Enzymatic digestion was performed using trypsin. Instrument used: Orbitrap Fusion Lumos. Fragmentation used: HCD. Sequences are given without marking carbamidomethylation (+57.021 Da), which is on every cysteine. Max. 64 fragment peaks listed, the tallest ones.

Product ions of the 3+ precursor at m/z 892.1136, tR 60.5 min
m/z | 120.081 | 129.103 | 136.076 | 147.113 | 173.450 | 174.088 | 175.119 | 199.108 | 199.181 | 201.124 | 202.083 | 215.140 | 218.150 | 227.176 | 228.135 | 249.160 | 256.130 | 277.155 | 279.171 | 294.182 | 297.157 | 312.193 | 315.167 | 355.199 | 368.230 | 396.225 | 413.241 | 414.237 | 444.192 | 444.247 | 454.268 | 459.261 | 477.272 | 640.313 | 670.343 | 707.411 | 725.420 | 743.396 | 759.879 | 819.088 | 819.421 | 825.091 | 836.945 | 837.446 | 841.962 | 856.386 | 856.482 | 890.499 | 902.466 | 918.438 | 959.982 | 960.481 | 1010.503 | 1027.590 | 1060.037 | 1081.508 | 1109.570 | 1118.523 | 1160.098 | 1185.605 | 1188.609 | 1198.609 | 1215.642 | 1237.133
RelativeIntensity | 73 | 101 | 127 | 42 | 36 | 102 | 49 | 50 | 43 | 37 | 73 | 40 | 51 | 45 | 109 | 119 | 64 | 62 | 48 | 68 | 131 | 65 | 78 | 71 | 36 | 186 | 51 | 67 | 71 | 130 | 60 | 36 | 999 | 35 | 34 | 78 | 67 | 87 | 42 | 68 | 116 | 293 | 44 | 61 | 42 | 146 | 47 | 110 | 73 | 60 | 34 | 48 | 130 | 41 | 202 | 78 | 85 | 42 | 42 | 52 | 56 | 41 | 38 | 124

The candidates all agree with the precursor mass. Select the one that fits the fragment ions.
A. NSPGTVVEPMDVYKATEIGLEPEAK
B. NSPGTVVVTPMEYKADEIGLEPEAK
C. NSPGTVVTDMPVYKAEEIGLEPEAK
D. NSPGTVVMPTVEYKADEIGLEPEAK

Answer: C
Per candidate, the matched b and y ions number 12 for A, 12 for B, 16 for C and 12 for D.

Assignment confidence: 99%
Matched peaks: 147.113 [y1 +K]; 218.150 [y2 +A]; 444.247 [y4 +PE]; 743.396 [y7 +GLE]; 856.482 [y8 +I]; 1185.605 [y11 +AEE]; 836.945 [y15²⁺]; 902.466 [y16²⁺ +M]; 959.982 [y17²⁺ +D]; 1010.503 [y18²⁺ +T]; 1060.037 [y19²⁺ +V]; 1109.570 [y20²⁺ +V]; 1160.098 [y21²⁺ +T]; 1188.609 [y22²⁺ +G]; 1237.133 [y23²⁺ +P]; 825.091 [y23³⁺]; 202.083 [b2 +NS]; 129.103 [y1-H2O]; 201.124 [y2-NH3]; 1081.508 [b11-H2O]; 174.088 [a2]; 256.130 [internal PGT]; 355.199 [internal PGTV]; 413.241 [internal EIGL]; 454.268 [internal PGTVV]; 136.076 [immonium Y]; 837.446 [y15²⁺+i]; 960.481 [y17²⁺+i]